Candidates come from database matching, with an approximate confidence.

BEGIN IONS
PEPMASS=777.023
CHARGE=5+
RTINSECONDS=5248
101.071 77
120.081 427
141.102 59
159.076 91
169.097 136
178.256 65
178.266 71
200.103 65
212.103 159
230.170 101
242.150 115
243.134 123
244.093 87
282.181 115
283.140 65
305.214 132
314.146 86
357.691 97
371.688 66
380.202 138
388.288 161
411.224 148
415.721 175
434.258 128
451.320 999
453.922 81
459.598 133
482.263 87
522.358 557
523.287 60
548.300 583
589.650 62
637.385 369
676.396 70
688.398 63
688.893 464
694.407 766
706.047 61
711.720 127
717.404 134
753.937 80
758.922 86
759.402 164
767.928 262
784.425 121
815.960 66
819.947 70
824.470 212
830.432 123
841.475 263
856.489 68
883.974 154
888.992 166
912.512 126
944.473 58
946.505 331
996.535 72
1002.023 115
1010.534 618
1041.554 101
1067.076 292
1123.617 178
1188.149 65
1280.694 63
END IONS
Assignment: (tmtpro)-ENPNANK(tmtpro)GTLEDQIIQANPALEAFGN(deam)AK(tmtpro) [99%]
Modified residues: a TMTpro tag on the N-terminus, a TMTpro tag on K7, deamidation on N26 and a TMTpro tag on K28
Monoisotopic mass: 3880.0788 Da
Share of listed intensity explained: 81%
Bond coverage: 21 of 27
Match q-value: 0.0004
Protein match: Myosin-6 (Myh6, Q02566)
Residues: 208-235
Measured neutral mass: 3880.079 Da
Residues the ladder does not order: P3-N4, Q16-L21
Explained peaks:
451.320 y_1 +K(tmtpro)
522.358 y_2 +A
637.385 y_3 +N(deam)
694.407 y_4 +G
841.475 y_5 +F
912.512 y_6 +A
1041.554 y_7 +E
434.258 b_1 +(tmtpro)-E
548.300 b_2 +N
759.402 b_4 +PN
830.432 b_5 +A
944.473 b_6 +N
688.893 b_7^2 +K(tmtpro)
717.404 b_8^2 +G
767.928 b_9^2 +T
824.470 b_10^2 +L
888.992 b_11^2 +E
946.505 b_12^2 +D
1010.534 b_13^2 +Q
1067.076 b_14^2 +I
1123.617 b_15^2 +I
676.396 y_4-H2O
758.922 b_9-H2O^2
815.960 b_10-NH3^2
1002.023 b_13-NH3^2
141.102 internal-PA-CO
159.076 internal-GT
169.097 internal-PA
200.103 internal-QA
212.103 internal-NP
242.150 internal-QI
243.134 internal-LE
244.093 internal-DQ
282.181 internal-PAL
283.140 internal-PNA
314.146 internal-QAN
411.224 internal-PALE
482.263 internal-PALEA
101.071 Imm-Q
120.081 Imm-F
305.214 whole tag

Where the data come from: The sample analysed here came from Mus musculus. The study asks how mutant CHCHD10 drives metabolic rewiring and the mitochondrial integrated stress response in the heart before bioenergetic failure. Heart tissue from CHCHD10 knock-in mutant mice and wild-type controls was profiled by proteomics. Sample conditions: material: heart. Digest: trypsin. The fragmentation method was HCD, and the measurements were made on Orbitrap Fusion Lumos.